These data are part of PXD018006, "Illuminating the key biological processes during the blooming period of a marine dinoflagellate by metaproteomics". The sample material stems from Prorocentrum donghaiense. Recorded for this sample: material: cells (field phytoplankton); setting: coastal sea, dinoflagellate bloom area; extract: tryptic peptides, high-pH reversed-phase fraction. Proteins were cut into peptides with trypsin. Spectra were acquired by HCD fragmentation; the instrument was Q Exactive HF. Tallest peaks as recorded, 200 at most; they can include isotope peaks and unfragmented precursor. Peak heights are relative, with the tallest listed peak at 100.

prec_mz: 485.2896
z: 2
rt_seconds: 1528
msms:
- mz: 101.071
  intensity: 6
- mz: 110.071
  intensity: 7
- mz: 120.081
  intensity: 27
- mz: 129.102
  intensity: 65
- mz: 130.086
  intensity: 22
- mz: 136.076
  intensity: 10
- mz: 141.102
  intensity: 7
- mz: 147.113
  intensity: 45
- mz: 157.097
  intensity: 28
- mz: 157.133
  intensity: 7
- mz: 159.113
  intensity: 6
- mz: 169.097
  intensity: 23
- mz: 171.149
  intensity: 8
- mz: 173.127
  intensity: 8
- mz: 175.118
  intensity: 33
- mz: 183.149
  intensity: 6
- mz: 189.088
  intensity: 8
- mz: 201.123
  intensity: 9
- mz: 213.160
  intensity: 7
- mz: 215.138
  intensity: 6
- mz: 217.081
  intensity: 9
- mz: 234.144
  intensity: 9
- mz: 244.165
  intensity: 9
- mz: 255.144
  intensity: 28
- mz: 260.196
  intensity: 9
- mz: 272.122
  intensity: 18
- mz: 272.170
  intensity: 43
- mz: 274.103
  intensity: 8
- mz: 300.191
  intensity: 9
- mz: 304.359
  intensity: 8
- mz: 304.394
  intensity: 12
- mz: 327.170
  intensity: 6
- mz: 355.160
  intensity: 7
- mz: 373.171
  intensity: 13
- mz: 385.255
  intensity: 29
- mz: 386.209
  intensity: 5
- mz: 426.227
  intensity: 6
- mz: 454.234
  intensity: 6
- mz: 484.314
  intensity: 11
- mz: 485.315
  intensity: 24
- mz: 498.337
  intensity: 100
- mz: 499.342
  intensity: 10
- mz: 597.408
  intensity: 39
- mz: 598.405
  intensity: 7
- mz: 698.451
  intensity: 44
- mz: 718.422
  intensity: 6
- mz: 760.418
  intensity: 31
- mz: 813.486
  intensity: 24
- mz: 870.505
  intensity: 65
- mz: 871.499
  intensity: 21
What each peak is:
m/z 129.102: a2
m/z 157.097: b2
m/z 173.127: internal TV-CO
m/z 175.118: y1
m/z 189.088: internal DT-CO
m/z 201.123: internal TV
m/z 213.160: internal VI
m/z 217.081: internal DT
m/z 255.144: y2-NH3
m/z 272.122: b3
m/z 272.170: y2
m/z 274.103: internal GDT
m/z 355.160: b4-H2O
m/z 373.171: b4
m/z 385.255: y3
m/z 454.234: b5-H2O
m/z 498.337: y4
m/z 499.342: y4 iso1
m/z 597.408: y5
m/z 698.451: y6
m/z 813.486: y7
m/z 870.505: y8
Possible peptides:
* VGDTVIIPR	0.99
PTMs: none | Formula: C43H76N12O13 | Monoisotopic mass: 968.5655 Da | Precursor mass error: -0.9 ppm | Observed mass: 968.565 Da | Order not fixed by the main ion series: none